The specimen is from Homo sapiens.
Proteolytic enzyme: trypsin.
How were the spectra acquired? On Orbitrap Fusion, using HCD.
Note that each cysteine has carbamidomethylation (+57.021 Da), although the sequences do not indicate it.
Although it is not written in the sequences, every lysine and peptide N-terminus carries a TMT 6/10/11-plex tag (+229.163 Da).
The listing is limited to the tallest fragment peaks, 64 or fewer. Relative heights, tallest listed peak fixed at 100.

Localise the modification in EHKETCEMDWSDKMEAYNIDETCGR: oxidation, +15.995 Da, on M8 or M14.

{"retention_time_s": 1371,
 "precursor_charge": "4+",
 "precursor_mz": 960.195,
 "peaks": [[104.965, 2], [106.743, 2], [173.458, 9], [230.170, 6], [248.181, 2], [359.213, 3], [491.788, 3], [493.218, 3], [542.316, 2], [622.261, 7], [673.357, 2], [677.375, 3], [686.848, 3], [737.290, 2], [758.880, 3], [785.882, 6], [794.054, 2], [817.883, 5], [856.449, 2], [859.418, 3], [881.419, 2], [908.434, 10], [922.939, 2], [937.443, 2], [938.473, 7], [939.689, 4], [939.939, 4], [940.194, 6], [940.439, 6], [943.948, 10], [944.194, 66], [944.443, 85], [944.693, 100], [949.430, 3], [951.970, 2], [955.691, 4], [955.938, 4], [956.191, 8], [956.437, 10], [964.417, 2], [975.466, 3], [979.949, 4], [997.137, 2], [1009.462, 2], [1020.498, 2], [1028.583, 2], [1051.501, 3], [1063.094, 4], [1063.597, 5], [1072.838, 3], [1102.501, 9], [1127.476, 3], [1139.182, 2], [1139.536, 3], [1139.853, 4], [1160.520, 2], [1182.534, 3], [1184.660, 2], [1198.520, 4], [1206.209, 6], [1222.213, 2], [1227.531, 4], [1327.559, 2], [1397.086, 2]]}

Ion(s) b9++ at 817.883, y13++ at 908.434 and y16++ at 1102.501: match for M8, no match for M14. The answer is M8, corresponding to EHKETCEM(+15.99)DWSDKMEAYNIDETCGR.

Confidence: 99%
What each peak is: whole tag 230.170; b1 359.213; b4++ 491.788; y4 493.218; b5++ 542.316; y5 622.261; b7++ 686.848; y6 737.290; b13+++ 794.054; b9++ 817.883; y13++ 908.434; parent-CH4SO++++ 944.194; parent-CH4SO++++ iso1 944.443; parent-CH4SO++++ iso2 944.693; parent-H2O++++ 955.691; parent-NH3++++ 955.938; parent-NH3++++ iso1 956.191; parent-NH3++++ iso2 956.437; y8 964.417; y15++ 1009.462; b20+++ 1072.838; y16++ 1102.501; y9 1127.476; y24+++ 1160.520; y10 1198.520; y11 1327.559